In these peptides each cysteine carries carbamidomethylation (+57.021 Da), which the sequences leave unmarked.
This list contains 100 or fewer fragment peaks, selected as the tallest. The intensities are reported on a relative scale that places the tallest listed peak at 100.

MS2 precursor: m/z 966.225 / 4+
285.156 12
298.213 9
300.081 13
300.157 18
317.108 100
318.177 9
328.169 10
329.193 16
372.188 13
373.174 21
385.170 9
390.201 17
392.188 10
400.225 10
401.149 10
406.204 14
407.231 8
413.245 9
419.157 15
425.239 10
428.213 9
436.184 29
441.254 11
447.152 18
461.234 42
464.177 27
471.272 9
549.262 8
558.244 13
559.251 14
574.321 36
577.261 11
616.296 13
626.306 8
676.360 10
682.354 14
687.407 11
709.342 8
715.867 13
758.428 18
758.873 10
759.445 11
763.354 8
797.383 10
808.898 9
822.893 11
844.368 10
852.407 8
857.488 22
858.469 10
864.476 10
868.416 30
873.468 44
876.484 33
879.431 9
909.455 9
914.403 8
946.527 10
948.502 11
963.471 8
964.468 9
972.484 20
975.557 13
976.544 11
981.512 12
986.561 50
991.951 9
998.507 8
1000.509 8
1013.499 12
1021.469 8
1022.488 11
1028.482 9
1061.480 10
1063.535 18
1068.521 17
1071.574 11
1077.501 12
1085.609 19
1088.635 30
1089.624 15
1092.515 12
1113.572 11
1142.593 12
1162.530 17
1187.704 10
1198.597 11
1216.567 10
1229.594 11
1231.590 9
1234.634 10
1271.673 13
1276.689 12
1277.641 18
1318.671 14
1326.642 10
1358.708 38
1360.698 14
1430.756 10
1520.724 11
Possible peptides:
#1 SNDFLFTSESVSEGHPDKVADQISDAVLDAILAQDK (90%)
Molecular formula: C167H261N43O62
Cleavages seen: 13 of 35
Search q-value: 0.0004
Protein match: S-adenosylmethionine synthase (metK, Q1LS34)
Location: 2-37
Protein's organism: Cupriavidus metallidurans
Peaks accounted for:
| m/z | ion |
|---|---|
| 298.213 | int. AIL |
| 300.081 | b3-NH3 |
| 300.157 | int. LDA |
| 317.108 | b3 |
| 372.188 | y3-H2O |
| 373.174 | y3-NH3 |
| 390.201 | y3 |
| 428.213 | int. ADQI |
| 436.184 | a4 |
| 447.152 | b4-NH3 |
| 461.234 | y4 |
| 464.177 | b4 |
| 559.251 | b5-H2O |
| 574.321 | y5 |
| 577.261 | b5 |
| 687.407 | y6 |
| 758.428 | y7 |
| 873.468 | y8 |
| 986.561 | y9 |
| 1085.609 | y10 |
| 1271.673 | y12 |
| 1358.708 | y13 |

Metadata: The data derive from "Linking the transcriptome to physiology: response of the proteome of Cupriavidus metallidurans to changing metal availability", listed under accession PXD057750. The sample was prepared from Cupriavidus metallidurans CH34. Recorded for this sample: medium: Tris-buffered mineral salt medium with sodium gluconate. Peptides were produced with trypsin as the protease. Fragmentation by HCD; spectra measured on Orbitrap Exploris 480.